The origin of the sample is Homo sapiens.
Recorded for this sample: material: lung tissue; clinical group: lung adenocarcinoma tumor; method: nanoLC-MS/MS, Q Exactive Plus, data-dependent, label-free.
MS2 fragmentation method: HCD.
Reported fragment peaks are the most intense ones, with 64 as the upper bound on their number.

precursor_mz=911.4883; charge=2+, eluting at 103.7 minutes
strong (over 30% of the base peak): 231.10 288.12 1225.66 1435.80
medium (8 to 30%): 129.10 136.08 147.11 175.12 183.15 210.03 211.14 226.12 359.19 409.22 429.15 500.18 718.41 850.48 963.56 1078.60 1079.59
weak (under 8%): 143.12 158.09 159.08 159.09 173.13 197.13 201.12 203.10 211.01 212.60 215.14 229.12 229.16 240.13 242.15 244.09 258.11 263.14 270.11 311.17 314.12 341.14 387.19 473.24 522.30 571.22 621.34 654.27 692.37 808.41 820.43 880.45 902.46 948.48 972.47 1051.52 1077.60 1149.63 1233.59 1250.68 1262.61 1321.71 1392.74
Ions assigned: y_1 175.12, y_3 409.22, y_4 522.30, y_7 850.48, y_8 963.56, y_9 1078.60, y_10 1225.66, y_12 1435.80, y_12^2 718.41, b_2 231.10, b_3 288.12, b_4 387.19, y_1-17 158.09, y_11-17 1321.71, b_3-18 270.11, a_2 203.10, a_4 359.19, int(LS-28) 173.13, int(PL-28) 183.15, int(VP) 197.13, int(LS) 201.12, int(PL) 211.14, int(DL) 229.12, int(QL) 242.15, int(PLFD) 473.24, immonium Y 136.08
Putative peptide: TEGVPLFDLSQLLAYR (confidence 0.99)
Intensity explained: 65%; Protein: Phosphoinositide 3-kinase regulatory subunit 4 (PIK3R4, Q99570); Protein's organism: Homo sapiens; Precursor neutral mass: 1820.962 Da